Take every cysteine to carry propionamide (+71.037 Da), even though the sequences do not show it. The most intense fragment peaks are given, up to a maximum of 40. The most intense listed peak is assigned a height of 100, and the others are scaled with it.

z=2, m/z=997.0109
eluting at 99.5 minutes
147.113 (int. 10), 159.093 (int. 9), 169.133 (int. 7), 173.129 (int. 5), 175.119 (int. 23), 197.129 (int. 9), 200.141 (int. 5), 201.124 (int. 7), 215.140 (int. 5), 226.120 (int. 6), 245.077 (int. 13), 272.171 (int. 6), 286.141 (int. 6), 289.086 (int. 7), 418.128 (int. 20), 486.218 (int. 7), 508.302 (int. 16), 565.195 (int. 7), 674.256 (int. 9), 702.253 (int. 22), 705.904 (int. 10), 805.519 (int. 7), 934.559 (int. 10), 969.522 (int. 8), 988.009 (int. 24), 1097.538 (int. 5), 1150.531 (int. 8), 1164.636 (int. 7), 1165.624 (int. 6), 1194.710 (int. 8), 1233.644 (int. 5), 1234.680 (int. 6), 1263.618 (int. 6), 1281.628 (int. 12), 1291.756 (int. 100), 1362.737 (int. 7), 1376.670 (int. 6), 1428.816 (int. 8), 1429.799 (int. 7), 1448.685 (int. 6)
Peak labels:
175.119  y1
508.302  y4
805.519  y7
934.559  y8
1194.710  y10
1291.756  y11
1428.816  y12
289.086  b2
418.128  b3
565.195  b4
702.253  b5
705.904  y12-H2O++
988.009  precursor-H2O++
245.077  internal-DE
Interpretation: [+42.0106]-MDEFHPFIEALLPHVR
Assignment confidence: firm, 99%
Molecular formula: C93H137N23O24S | Calculated mass: 1991.9928 Da | Explained intensity: 60% | Residues whose order the peaks leave open: M1-D2, F7-I8, A10-L12, P13-V15

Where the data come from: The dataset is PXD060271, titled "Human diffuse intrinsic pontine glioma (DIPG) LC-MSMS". Sample from Homo sapiens. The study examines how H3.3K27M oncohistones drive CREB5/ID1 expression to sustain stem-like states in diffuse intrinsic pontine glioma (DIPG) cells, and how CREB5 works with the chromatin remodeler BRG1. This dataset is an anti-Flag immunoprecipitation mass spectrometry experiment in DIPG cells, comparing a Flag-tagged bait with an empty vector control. The protein sample was treated with trypsin for digestion. Spectra were acquired by HCD fragmentation; the instrument was Q Exactive HF.